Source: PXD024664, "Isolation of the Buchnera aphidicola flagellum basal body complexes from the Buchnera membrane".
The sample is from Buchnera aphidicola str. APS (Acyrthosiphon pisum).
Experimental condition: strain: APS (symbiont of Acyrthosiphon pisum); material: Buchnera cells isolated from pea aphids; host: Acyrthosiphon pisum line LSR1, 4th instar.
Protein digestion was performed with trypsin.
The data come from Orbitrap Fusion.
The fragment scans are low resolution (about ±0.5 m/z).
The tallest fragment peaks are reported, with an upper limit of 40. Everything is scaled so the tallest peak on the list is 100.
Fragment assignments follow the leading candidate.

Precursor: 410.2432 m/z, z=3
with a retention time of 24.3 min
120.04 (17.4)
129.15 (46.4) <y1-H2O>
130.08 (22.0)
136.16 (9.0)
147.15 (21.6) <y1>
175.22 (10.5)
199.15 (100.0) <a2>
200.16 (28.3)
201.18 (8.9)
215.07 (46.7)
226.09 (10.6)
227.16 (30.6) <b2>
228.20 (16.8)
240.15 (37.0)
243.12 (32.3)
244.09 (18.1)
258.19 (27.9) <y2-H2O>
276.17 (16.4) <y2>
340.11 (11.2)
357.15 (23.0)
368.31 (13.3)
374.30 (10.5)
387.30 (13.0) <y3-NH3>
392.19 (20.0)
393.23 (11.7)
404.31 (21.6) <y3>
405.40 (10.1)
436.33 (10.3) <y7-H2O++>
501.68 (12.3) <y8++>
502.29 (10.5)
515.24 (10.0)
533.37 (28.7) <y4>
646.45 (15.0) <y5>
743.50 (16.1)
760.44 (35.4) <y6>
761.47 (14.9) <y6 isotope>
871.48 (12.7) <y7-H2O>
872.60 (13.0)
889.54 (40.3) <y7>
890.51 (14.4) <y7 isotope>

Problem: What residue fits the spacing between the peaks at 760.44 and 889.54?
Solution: A gap of 129.10 fits glutamate (E), residue mass 129.04.

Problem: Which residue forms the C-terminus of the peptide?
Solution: Lysine (K)

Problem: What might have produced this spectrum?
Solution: ILLENIEKEK
Assignment confidence: 0.99
Other contenders: n/a

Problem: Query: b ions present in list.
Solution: b2.

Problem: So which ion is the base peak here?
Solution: That's a2 at m/z 199.15, in other words the first 2 residues (IL), charge 1+, minus CO.

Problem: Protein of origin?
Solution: Flagellar motor switch protein FliG (fliG, P57176), residues 249 to 258.

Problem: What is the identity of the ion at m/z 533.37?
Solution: What appears at m/z 533.37 is y4, namely the last 4 residues (EKEK), charge 1+.